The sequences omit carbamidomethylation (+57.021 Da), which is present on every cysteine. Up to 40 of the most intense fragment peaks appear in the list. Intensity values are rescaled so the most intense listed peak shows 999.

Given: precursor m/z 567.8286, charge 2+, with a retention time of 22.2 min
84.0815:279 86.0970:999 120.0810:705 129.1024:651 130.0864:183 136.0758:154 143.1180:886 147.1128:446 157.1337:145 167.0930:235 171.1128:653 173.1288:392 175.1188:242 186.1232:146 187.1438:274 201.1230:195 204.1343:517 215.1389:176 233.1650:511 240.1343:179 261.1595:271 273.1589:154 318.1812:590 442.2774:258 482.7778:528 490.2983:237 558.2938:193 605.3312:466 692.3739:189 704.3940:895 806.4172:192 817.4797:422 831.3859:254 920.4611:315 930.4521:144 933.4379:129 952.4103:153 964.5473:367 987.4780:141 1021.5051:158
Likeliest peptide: AVFIVDTNKK (99%)
Modified residues: none
Formula: C52H87N13O15
Precursor mass error: -1.6 ppm
Share of listed intensity explained: 65%
Bond coverage: 6 of 9
Protein: 1-Cys peroxiredoxin (PSYICH_LOCUS8842, A0A9P0GD88)
Residues: 129-138
Stretches of unproven order: A1-V2, T7-K9
What each peak is:
84.0815 279 imm K-NH3
86.0970 999 imm L/I
120.0810 705 imm F
129.1024 651 y1-H2O
130.0864 183 y1-NH3
136.0758 154 unassigned
143.1180 886 a2
147.1128 446 y1
157.1337 145 unassigned
167.0930 235 unassigned
171.1128 653 b2
173.1288 392 unassigned
175.1188 242 unassigned
186.1232 146 unassigned
187.1438 274 unassigned
201.1230 195 unassigned
204.1343 517 unassigned
215.1389 176 unassigned
233.1650 511 internal-FI-CO
240.1343 179 unassigned
261.1595 271 internal-FI
273.1589 154 unassigned
318.1812 590 b3
442.2774 258 unassigned
482.7778 528 y8++
490.2983 237 y4
558.2938 193 unassigned
605.3312 466 y5
692.3739 189 unassigned
704.3940 895 y6
806.4172 192 unassigned
817.4797 422 y7
831.3859 254 unassigned
920.4611 315 unassigned
930.4521 144 unassigned
933.4379 129 unassigned
952.4103 153 unassigned
964.5473 367 y8
987.4780 141 unassigned
1021.5051 158 unassigned

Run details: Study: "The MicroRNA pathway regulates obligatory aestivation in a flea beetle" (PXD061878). The origin of the sample is Psylliodes chrysocephalus. Protease used: trypsin. Instrument: Q Exactive; fragmentation: HCD.